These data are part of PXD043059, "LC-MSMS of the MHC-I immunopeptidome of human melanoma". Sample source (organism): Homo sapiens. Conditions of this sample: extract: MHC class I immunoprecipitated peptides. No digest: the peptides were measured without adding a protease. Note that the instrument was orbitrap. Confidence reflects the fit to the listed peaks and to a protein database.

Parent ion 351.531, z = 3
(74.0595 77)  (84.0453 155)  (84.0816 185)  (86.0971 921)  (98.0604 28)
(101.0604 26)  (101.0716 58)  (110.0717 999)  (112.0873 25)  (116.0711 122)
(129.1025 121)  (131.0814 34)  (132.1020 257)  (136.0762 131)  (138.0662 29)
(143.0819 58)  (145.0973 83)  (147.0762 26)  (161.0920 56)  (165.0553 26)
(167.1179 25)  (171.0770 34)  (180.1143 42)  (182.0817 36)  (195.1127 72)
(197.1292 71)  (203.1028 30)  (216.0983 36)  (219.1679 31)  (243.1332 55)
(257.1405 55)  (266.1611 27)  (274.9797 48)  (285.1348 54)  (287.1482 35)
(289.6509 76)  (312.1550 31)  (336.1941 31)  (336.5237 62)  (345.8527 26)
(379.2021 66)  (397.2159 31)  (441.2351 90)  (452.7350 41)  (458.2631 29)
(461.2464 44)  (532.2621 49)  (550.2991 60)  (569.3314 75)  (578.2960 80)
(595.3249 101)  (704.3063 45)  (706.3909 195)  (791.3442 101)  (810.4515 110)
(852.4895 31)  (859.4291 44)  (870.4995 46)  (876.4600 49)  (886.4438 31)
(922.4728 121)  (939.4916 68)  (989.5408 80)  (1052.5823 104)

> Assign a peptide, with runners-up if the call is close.
HFRHKSQL (confidence 99%)

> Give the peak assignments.
immonium H: 110.0717
immonium L/I: 86.0971
y1: 132.1020
b5: 706.3909
immonium K-NH3: 84.0816
immonium Q-NH3: 84.0453
parent: 1052.5823
y5-NH3: 595.3249
b3: 441.2351
b4: 578.2960
b4(2+): 289.6509
FRHK internal: 569.3314
a4: 550.2991
immonium Q: 101.0716
y2-NH3: 243.1332
a2: 257.1405
b2: 285.1348
b7(2+): 461.2464
b7-NH3(2+): 452.7350
SQ internal: 216.0983
b6(2+): 397.2159
y7(2+): 458.2631
HK internal: 266.1611
parent-NH3(3+): 345.8527
immonium R-NH3: 112.0873

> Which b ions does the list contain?
b2, b3, b4, b5, b6 and b7.